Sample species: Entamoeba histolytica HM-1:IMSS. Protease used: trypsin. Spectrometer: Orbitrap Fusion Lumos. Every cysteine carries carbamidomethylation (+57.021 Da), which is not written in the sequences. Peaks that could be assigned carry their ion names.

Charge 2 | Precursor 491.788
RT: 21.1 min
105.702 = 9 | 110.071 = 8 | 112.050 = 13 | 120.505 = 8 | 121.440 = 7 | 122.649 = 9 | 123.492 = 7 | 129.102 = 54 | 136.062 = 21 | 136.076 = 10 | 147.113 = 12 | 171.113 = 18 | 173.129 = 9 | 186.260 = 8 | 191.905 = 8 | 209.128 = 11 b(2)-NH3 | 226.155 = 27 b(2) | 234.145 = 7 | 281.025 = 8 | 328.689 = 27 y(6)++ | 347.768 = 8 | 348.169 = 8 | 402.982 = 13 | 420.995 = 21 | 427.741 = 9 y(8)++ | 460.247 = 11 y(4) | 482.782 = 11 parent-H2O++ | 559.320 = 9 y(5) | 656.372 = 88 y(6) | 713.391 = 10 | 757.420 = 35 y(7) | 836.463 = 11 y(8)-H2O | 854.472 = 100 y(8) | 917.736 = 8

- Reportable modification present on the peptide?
  No, none.

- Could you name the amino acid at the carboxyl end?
  It is arginine (R).

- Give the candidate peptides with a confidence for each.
  KPTPVVGER
ID confidence: 99%

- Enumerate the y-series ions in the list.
  y4, y5, y6, y7 and y8.

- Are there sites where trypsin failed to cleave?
  There are none.

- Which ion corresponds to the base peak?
  It is y(8) at m/z 854.472: the last 8 residues (PTPVVGER), charge 1+.

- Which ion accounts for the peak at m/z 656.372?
  That's y(6) at m/z 656.372, in other words the last 6 residues (PVVGER), charge 1+.